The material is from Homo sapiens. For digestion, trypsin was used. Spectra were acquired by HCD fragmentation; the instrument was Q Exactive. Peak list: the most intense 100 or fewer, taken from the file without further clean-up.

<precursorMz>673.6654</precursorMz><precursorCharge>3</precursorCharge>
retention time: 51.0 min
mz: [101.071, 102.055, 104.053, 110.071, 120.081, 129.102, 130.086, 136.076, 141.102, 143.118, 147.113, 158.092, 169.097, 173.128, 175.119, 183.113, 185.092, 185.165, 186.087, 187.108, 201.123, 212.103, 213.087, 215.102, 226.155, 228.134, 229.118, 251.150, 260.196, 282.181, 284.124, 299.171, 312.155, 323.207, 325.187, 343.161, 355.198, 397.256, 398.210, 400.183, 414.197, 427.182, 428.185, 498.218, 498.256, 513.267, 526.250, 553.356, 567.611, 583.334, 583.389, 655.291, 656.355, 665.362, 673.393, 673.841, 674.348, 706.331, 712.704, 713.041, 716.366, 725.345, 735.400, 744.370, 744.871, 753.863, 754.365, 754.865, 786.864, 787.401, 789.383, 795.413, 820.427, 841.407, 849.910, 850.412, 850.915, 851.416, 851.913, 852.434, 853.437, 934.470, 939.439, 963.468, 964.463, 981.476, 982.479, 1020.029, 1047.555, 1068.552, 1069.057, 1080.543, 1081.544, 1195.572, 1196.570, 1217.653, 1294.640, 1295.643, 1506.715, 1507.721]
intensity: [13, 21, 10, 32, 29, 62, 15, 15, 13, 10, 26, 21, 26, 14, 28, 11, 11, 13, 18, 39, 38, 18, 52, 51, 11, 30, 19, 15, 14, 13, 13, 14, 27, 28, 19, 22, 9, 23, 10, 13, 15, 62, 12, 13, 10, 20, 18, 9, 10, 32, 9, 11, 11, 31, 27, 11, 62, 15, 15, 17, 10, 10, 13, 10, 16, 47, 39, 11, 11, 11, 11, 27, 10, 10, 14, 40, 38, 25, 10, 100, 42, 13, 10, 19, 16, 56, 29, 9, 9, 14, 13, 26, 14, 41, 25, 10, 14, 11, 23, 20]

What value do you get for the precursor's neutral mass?
2017.974 Da; that is (m/z − 1.00728) times 3.

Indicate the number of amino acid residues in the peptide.
18 residues.

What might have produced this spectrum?
VDINAPDVDVQ(+0.98)GPDWHLK
Conf.: 0.99

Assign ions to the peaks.
| m/z | ion |
|---|---|
| 110.071 | imm H |
| 129.102 | y1-H2O |
| 130.086 | y1-NH3 |
| 147.113 | y1 |
| 187.108 | a2 |
| 215.102 | b2 |
| 260.196 | y2 |
| 284.124 | internal APD |
| 299.171 | internal INA |
| 312.155 | internal PDV |
| 343.161 | internal DIN |
| 397.256 | y3 |
| 398.210 | y6^2+ |
| 414.197 | internal DINA |
| 427.182 | internal PDVD |
| 428.185 | internal PDVD isotope |
| 513.267 | b5 |
| 526.250 | internal PDVDV |
| 583.334 | y4 |
| 655.291 | internal PDVDVQ(+0.98) |
| 725.345 | b7 |
| 753.863 | y13^2+ |
| 754.365 | y13^2+ isotope |
| 754.865 | y13^2+ 2nd isotope |
| 789.383 | y14^2+ |
| 795.413 | y6 |
| 852.434 | y7 |
| 853.437 | y7 isotope |
| 939.439 | b9 |
| 963.468 | y8-H2O |
| 964.463 | y8-H2O isotope |
| 981.476 | y8 |
| 982.479 | y8 isotope |
| 1080.543 | y9 |
| 1081.544 | y9 isotope |
| 1195.572 | y10 |
| 1196.570 | y10 isotope |
| 1294.640 | y11 |
| 1295.643 | y11 isotope |
| 1506.715 | y13 |
| 1507.721 | y13 isotope |